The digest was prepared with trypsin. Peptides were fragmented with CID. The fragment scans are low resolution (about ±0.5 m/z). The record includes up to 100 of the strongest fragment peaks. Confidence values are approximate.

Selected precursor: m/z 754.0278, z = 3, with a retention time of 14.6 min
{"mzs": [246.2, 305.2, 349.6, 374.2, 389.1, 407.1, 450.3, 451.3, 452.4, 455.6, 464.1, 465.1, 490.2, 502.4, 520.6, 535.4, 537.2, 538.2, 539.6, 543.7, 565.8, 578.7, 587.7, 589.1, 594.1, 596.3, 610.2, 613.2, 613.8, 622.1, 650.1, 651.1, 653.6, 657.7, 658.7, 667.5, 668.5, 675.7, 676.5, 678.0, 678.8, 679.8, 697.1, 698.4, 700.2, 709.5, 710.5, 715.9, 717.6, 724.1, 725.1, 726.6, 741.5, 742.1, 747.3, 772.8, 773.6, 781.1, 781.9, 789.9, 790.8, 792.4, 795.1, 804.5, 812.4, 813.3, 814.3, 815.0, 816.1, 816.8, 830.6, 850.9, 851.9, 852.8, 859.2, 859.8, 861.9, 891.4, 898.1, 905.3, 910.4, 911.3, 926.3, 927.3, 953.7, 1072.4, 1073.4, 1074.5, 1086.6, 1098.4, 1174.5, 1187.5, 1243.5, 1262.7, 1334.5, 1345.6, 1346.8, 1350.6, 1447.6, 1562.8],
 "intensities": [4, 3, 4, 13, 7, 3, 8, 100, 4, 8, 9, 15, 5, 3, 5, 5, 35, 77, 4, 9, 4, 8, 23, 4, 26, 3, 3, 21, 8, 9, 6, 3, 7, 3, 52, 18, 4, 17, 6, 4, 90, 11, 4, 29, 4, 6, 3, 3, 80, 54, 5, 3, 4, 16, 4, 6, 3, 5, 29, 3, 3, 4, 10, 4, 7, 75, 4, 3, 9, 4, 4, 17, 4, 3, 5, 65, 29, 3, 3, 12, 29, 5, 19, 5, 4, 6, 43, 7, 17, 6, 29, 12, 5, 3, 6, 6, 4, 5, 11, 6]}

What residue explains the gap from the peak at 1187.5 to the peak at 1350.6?
The step is 163.1; tyrosine (Y) has residue mass 163.1 and matches it.

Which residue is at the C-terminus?
Lysine, i.e. K.

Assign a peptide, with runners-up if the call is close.
(itraq8)-C(cam)PNAYYTC(cam)IDC(cam)SK(itraq8) (high)

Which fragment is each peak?
451.3 -> y1 +K(itraq8) | 538.2 -> y2 +S | 698.4 -> y3 +C(cam) | 349.6 -> y3^2 | 813.3 -> y4 +D | 407.1 -> y4^2 | 926.3 -> y5 +I | 1086.6 -> y6 +C(cam) | 543.7 -> y6^2 | 1187.5 -> y7 +T | 594.1 -> y7^2 | 1350.6 -> y8 +Y | 675.7 -> y8^2 | 465.1 -> b1 +(itraq8)-C(cam) | 747.3 -> b4 +PNA | 374.2 -> b4^2 | 910.4 -> b5 +Y | 1073.4 -> b6 +Y | 537.2 -> b6^2 | 1174.5 -> b7 +T | 587.7 -> b7^2 | 1334.5 -> b8 +C(cam) | 1447.6 -> b9 +I | 724.1 -> b9^2 | 781.9 -> b10^2 +D | 861.9 -> b11^2 +C(cam) | 905.3 -> b12^2 +S | 658.7 -> b8-H2O^2 | 772.8 -> b10-H2O^2 | 667.5 -> b8^2 or y8-NH3^2 | 452.4 -> y1 M+1 | 814.3 -> y4 M+1 | 911.3 -> b5 M+1 | 927.3 -> y5 M+1 | 1074.5 -> b6 M+1

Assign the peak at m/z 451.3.
The peak at m/z 451.3 is assigned to y1, which represents the last residue (K), charge 1+.

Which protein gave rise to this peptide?
UPF0743 protein YCR087C-A (YCR087C-A, P37263), residues 25 to 37.